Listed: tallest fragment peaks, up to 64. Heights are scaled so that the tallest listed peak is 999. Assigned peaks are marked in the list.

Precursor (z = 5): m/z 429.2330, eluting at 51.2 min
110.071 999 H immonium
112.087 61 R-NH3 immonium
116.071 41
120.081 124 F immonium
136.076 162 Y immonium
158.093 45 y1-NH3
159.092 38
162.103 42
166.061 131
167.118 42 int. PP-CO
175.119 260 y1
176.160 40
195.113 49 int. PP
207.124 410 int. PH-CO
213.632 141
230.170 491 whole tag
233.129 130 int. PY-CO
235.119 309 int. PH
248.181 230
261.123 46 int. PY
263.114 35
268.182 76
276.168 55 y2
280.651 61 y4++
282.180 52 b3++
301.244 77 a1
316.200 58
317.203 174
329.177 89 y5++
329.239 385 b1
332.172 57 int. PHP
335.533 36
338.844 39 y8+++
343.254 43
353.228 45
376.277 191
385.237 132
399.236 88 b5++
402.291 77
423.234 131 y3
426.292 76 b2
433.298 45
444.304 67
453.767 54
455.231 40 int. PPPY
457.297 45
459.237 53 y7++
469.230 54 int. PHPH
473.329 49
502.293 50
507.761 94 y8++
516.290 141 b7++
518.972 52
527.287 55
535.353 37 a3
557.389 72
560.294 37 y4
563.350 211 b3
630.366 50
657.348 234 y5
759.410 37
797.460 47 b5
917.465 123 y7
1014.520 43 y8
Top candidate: [TMT6plex]-VPHPHPHPPPYPHFTR
Confidence in the match: 99%
PTMs: a TMT 6/10/11-plex tag on the N-terminus; Chemical formula: C100[13C]4H145N28[15N]O21; Theoretical neutral mass: 2141.1274 Da; Precursor error: +0.6 ppm; Protein: Scaffold attachment factor B2 (SAFB2, Q14151); Residues: 936-951; Precursor neutral mass: 2141.129 Da; Residues whose order the peaks leave open: P4-H5, P6-H7, P10-Y11

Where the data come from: Sample species: Homo sapiens. The sample: strain: HUDEP2; material: cells; mixed conditions: wild type and HBB knockout. Enzyme: trypsin. MS instrument: LTQ Orbitrap | fragmentation: HCD.